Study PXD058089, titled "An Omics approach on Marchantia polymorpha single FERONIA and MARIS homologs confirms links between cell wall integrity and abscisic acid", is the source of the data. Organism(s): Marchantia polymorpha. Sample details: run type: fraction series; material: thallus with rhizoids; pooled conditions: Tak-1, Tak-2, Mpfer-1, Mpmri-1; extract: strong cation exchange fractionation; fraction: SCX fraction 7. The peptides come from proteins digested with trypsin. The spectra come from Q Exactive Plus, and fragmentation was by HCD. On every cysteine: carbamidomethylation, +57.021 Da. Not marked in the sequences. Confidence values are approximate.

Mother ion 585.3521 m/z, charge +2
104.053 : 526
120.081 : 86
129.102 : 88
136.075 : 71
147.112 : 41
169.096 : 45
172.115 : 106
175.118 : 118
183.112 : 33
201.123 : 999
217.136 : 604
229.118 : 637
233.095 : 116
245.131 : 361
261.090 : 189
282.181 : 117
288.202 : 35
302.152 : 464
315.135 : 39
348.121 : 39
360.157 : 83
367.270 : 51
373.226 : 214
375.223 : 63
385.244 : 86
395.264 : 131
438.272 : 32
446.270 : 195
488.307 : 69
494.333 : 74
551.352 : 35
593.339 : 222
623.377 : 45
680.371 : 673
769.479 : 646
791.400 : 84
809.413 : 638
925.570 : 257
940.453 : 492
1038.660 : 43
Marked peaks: y1 +K at 147.112, y3 +VE at 375.223, y4 +I at 488.307, y7 +PAI at 769.479, y7^2 at 385.244, y9 +GV at 925.570, y10 +L at 1038.660, b2 +ML at 245.131, b3 +G at 302.152, y1-18 at 129.102, a2 at 217.136, int PAI at 282.181, int PAII at 395.264, int PAIIV at 494.333, int PAIIVE at 623.377, imm(M) at 104.053
Candidates, best first:
1) MLGVPAIIVEK, 0.99
Elemental formula: C54H96N12O14S | Calculated monoisotopic mass: 1168.6890 Da | Precursor error: +0.6 ppm | Explained intensity: 41% | Bonds covered: 7 of 10 | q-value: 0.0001 | Precursor neutral mass: 1168.690 Da
Further peaks fit a co-eluting peptide: DLMESFGTLR, charge 2, m/z 584.79; its peaks: y1 at 175.118, b2 at 229.118, y2 at 288.202, b3 at 360.157, y4 at 446.270, y5 at 593.339, y6 at 680.371, y7 at 809.413, y8 at 940.453